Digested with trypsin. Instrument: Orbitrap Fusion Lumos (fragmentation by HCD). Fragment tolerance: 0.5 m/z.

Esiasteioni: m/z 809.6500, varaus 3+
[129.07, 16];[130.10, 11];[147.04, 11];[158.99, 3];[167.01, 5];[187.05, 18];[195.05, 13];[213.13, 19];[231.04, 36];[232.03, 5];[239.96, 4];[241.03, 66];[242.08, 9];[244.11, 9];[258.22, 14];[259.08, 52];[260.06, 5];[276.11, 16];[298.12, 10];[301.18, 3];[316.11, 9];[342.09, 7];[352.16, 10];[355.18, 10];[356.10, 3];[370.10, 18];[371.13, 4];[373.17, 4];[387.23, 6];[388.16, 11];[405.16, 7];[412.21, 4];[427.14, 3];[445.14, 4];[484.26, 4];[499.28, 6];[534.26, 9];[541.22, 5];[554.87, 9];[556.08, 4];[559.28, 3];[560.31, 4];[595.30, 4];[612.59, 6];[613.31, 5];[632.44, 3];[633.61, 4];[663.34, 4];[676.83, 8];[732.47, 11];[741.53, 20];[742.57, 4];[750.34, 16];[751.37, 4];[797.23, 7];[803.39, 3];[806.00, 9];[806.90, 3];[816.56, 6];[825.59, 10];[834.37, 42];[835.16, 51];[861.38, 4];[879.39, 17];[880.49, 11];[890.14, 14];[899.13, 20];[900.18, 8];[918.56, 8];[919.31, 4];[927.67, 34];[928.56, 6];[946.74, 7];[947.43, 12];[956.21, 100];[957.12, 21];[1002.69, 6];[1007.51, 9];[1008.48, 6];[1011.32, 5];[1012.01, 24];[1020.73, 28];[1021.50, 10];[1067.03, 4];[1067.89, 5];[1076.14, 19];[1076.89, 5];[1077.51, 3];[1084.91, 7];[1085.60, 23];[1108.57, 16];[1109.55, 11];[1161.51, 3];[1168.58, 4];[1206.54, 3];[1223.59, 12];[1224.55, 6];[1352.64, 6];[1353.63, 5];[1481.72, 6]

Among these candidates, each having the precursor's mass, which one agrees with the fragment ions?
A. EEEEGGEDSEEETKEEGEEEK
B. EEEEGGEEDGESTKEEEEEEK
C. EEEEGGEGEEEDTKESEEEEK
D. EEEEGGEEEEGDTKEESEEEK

The peptide is EEEEGGEGEEEDTKESEEEEK (C). The counts of b and y ions that match are 16 for A, 16 for B, 29 for C and 22 for D.

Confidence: 99%
Peak labels:
* 129.07 = y1-H2O
* 147.04 = y1
* 231.04 = a2
* 241.03 = b2-H2O
* 258.22 = y2-H2O
* 259.08 = b2
* 276.11 = y2
* 316.11 = b6^2+
* 370.10 = b3-H2O
* 371.13 = b3-H2O 13C
* 387.23 = y3-H2O
* 388.16 = b3
* 405.16 = y3
* 499.28 = b4-H2O
* 534.26 = y4
* 554.87 = y9^2+
* 663.34 = y5
* 676.83 = y11^2+
* 732.47 = y12-H2O^2+
* 741.53 = y12^2+
* 750.34 = y6
* 751.37 = y6 13C
* 806.00 = y13^2+
* 825.59 = y14-H2O^2+
* 834.37 = y14^2+
* 861.38 = y7-H2O
* 879.39 = y7
* 880.49 = y7 13C
* 899.13 = y15^2+
* 927.67 = y16^2+
* 956.21 = y17^2+
* 1007.51 = y8
* 1008.48 = y8 13C
* 1012.01 = b18^2+
* 1020.73 = y18^2+
* 1076.14 = y19-H2O^2+ or b19^2+
* 1084.91 = y19^2+
* 1108.57 = y9
* 1109.55 = y9 13C
* 1206.54 = y10-NH3
* 1223.59 = y10
* 1224.55 = y10 13C
* 1352.64 = y11
* 1353.63 = y11 13C
* 1481.72 = y12